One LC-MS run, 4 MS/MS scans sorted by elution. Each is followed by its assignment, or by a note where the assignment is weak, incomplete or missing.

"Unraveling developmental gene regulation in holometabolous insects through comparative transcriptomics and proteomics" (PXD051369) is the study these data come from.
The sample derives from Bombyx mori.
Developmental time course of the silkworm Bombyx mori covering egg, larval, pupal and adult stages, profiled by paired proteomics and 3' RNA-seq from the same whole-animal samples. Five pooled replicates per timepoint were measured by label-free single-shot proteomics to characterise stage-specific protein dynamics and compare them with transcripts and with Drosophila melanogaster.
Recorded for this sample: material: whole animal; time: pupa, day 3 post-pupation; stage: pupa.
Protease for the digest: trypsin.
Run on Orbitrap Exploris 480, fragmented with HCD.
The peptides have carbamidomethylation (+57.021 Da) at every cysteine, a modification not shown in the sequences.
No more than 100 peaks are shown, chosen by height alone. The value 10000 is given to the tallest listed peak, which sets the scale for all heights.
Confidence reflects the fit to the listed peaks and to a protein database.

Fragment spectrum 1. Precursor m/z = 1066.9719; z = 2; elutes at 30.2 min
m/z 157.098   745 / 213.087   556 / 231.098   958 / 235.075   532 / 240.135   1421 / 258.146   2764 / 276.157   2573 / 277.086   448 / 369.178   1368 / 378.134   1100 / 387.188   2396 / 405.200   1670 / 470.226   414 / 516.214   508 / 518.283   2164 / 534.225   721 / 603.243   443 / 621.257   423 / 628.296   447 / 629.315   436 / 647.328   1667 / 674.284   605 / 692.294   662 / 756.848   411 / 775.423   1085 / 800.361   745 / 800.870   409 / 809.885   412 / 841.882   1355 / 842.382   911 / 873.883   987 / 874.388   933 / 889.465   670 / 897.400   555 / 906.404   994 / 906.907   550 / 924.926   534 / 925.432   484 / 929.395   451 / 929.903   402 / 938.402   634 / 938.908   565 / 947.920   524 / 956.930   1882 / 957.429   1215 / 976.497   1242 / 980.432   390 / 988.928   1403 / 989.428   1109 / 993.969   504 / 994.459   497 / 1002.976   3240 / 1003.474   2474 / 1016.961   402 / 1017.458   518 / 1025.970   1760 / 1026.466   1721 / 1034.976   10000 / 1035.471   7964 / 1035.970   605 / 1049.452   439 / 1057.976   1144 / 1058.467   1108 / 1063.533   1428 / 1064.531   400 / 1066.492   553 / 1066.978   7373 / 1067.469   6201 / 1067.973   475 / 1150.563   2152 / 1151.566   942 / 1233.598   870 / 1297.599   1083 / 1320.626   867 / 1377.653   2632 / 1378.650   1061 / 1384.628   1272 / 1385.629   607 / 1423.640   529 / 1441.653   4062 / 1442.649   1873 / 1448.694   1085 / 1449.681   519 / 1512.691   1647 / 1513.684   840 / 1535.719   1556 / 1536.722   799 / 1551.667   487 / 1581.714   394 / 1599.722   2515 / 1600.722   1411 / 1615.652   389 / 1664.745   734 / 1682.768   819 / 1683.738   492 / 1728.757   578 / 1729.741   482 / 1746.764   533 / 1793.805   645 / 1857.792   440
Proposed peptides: none found
Neutral mass: 2131.929 Da

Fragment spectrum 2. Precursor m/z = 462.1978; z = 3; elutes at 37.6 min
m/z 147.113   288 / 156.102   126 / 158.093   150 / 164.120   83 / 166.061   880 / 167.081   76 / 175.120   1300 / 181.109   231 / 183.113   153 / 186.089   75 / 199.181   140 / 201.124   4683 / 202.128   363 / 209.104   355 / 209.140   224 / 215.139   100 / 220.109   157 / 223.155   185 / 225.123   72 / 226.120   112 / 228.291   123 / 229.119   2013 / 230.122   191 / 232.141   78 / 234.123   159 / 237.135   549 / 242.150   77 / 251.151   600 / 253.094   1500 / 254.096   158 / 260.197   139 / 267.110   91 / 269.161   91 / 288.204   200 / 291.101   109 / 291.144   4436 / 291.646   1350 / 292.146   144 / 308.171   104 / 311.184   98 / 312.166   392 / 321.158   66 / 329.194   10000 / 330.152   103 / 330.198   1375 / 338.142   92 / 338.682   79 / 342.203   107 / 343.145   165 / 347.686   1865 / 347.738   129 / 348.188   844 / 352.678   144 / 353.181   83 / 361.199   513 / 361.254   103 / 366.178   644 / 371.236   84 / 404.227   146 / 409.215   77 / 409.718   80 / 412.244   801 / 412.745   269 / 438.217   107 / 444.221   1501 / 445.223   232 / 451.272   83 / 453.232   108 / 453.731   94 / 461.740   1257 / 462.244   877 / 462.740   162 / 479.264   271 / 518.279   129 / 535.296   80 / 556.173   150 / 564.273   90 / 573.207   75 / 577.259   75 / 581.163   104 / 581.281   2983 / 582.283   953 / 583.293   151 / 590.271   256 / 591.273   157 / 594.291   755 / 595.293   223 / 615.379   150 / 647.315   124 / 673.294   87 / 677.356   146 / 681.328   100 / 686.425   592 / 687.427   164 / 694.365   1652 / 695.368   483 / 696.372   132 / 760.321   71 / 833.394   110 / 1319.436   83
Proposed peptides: none found
Neutral mass: 1383.572 Da

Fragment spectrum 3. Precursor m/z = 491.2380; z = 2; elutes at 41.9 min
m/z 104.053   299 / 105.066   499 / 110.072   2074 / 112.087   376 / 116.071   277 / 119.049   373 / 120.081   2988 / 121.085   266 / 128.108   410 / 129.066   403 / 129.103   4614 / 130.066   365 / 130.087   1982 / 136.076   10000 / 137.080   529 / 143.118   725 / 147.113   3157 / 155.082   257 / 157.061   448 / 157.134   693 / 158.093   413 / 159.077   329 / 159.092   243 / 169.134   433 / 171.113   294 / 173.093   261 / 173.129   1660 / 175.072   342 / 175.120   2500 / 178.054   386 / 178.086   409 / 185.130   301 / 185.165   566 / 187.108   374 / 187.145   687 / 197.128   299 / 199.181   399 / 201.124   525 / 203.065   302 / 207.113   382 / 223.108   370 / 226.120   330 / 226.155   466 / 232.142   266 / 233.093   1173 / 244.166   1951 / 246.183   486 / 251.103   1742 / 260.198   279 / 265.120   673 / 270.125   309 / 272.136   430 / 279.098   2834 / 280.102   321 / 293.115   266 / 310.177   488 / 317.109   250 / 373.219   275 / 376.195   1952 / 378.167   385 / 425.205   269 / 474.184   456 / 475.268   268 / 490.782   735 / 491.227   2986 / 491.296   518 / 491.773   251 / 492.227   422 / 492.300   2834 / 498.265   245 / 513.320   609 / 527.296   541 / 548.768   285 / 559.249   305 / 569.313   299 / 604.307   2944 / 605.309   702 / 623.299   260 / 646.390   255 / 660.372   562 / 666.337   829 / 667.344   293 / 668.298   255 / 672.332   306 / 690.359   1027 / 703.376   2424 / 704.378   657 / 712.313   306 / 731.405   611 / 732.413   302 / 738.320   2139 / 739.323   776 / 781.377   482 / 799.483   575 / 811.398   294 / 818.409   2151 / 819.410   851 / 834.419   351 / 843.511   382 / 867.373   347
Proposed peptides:
1) YDVIDSNR: 70%
Neutral mass: 980.461 Da
Interpreted peaks: 112.09 (imm. R-NH3) | 136.08 (imm. Y) | 137.08 (imm. Y isotope) | 158.09 (y1-NH3) | 175.12 (y1) | 251.10 (a2) | 272.14 (y2-NH3) | 279.10 (b2) | 280.10 (b2 isotope) | 317.11 (DSN internal) | 376.20 (y3) | 378.17 (b3) | 604.31 (y5) | 605.31 (y5 isotope) | 703.38 (y6) | 704.38 (y6 isotope) | 818.41 (y7) | 819.41 (y7 isotope)

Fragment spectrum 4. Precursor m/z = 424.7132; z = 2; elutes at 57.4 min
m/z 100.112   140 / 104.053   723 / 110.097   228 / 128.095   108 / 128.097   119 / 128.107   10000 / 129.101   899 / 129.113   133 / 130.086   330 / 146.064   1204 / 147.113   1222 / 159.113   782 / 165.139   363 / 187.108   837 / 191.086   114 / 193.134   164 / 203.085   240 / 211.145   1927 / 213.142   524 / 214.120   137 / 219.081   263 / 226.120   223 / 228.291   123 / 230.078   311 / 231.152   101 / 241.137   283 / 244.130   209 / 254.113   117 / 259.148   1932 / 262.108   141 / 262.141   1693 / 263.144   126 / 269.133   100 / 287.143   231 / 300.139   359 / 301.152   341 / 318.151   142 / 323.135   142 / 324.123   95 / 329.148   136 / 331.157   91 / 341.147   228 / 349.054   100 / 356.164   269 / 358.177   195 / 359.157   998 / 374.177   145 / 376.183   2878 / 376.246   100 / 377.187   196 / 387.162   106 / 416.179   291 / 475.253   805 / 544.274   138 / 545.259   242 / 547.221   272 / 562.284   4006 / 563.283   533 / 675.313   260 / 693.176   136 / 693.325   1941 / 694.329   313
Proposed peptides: unassigned
Neutral mass: 847.412 Da